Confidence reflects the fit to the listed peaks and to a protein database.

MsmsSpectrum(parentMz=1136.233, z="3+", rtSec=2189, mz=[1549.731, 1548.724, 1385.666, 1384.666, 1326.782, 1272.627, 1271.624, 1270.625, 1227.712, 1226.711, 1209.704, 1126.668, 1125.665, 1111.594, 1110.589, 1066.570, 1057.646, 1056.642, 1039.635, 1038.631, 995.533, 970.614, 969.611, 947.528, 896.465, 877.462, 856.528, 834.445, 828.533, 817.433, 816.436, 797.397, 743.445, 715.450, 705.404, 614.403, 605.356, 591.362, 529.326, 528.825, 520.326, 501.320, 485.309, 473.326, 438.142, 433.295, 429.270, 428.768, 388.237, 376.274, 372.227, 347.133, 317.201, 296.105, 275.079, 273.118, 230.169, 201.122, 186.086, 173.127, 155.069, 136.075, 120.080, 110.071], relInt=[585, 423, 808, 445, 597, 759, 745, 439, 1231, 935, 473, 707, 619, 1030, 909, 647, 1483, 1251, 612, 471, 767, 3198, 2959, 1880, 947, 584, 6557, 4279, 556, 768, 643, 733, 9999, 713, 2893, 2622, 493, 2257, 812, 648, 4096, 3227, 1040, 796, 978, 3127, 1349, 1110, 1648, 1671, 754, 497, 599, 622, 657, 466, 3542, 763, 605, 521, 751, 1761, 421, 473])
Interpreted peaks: 376.274 -> y1 +K(+229.16), 433.295 -> y2 +G, 520.326 -> y3 +S, 591.362 -> y4 +A, 705.404 -> y5 +N, 834.445 -> y6 +E, 947.528 -> y7 +I, 1110.589 -> y8 +Y, 1270.625 -> y9 +C(+57.02), 1384.666 -> y10 +N, 317.201 -> b1 +(+229.16)-S, 388.237 -> b2 +A, 501.320 -> b3 +I, 614.403 -> b4 +L, 743.445 -> b5 +E, 856.528 -> b6 +I, 969.611 -> b7 +L, 1056.642 -> b8 +S, 816.436 -> y6-H2O, 1038.631 -> b8-H2O, 1125.665 -> b9-H2O, 1226.711 -> b10-H2O, 473.326 -> a3, 715.450 -> a5, 828.533 -> a6, 173.127 -> LS-CO internal, 186.086 -> GQ internal, 201.122 -> LS internal, 273.118 -> SGQ internal, 275.079 -> NC(+57.02) internal, 438.142 -> YNC(+57.02) internal, 136.075 -> imm. Y, 230.169 -> tag ion, 970.614 -> b7 13C, 1039.635 -> b8-H2O 13C, 1057.646 -> b8 13C, 1111.594 -> y8 13C, 1126.668 -> b9-H2O 13C, 1227.712 -> b10-H2O 13C
Candidate peptides:
* (+229.16)-SAILEILSSTVEDSGQYNC(+57.02)YIENASGK(+229.16), probability 99%
Modified residues: a TMT 6/10/11-plex tag on the N-terminus, carbamidomethylation on C19 and a TMT 6/10/11-plex tag on K27 | Chemical formula: C141[13C]8H238N34[15N]2O52S | Intensity explained: 80% | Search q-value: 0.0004 | Observed mass: 3405.677 Da | Residues the ladder does not order: S9-Y17

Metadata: Digested with trypsin. Fragment ions were generated by HCD.